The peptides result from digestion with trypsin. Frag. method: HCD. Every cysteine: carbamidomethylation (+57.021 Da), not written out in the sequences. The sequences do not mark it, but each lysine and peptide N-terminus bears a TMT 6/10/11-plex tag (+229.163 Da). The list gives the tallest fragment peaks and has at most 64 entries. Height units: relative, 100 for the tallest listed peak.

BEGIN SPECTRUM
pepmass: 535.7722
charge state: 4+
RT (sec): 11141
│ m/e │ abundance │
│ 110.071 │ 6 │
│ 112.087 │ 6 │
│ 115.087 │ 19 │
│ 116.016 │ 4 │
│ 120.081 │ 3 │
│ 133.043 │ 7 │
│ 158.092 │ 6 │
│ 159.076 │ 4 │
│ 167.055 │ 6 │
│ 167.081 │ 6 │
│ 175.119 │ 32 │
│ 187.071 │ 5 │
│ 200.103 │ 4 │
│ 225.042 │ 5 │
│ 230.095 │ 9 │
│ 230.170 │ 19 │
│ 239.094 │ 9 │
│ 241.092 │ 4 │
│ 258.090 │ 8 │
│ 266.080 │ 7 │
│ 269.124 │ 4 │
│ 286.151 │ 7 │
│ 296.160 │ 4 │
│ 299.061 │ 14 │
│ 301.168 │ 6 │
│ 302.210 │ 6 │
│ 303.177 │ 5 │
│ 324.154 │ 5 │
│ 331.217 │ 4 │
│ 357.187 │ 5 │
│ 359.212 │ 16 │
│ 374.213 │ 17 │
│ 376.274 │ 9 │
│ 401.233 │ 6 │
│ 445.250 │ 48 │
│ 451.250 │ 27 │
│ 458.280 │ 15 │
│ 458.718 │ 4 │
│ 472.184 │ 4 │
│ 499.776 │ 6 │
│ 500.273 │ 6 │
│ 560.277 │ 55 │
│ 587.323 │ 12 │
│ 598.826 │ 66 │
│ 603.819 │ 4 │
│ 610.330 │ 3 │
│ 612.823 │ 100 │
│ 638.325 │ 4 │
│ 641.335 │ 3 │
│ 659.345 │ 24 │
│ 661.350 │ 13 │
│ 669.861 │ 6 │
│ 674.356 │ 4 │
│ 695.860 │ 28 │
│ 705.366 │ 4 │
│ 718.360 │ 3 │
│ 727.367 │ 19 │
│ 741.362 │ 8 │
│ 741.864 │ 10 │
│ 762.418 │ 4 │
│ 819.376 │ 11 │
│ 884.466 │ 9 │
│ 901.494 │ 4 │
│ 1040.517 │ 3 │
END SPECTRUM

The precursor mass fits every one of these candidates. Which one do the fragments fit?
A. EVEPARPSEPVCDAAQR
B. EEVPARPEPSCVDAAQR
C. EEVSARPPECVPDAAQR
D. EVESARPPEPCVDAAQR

D
Matched b and y ions stand at 12 for A, 11 for B, 13 for C and 18 for D.

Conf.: 0.99
Marked peaks:
- y1, 175.12
- y2, 303.18
- y3, 374.21
- y4, 445.25
- y5, 560.28
- y6, 659.35
- y7, 819.38
- y8 2+, 458.72
- b1, 359.21
- b2, 458.28
- b3, 587.32
- b4, 674.36
- b6, 901.49
- b6 2+, 451.25
- b7 2+, 499.78
- b9 2+, 612.82
- b10 2+, 661.35
- b11 2+, 741.36
- y1-NH3, 158.09
- y2-NH3, 286.15
- y3-NH3, 357.19
- y6-H2O, 641.34
- b6-NH3, 884.47
- b9-H2O 2+, 603.82
- a1, 331.22
- int SA, 159.08
- int DA, 187.07
- int AQ, 200.10
- int PC-CO, 230.10
- int PC, 258.09
- int PPE, 324.15
- int PCVD, 472.18
- immonium R-NH3, 112.09
- immonium C(cam), 133.04
- cleaved tag, 230.17
- b7 2+ isotope, 500.27
- b11 2+ isotope, 741.86